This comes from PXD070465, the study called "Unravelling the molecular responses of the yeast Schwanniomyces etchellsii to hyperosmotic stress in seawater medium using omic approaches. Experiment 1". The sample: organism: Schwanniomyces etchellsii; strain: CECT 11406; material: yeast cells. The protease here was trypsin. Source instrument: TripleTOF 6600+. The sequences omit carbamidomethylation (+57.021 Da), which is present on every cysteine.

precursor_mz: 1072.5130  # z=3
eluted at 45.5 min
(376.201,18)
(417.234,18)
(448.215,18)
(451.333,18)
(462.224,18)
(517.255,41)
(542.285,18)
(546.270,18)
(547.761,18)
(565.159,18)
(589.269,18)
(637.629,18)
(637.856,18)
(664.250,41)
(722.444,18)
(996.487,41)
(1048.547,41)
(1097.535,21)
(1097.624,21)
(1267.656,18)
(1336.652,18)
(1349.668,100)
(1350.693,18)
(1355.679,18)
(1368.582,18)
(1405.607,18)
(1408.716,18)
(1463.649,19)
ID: NYDGDVQSDIVAQGFGSLGLMTSVLMTPDGK (uncertain)
Observed mass: 3214.517 Da
Annotated peaks:
517.255: y5
1349.668: y13
664.250: b6
1405.607: b13
996.487: y20-H2O²⁺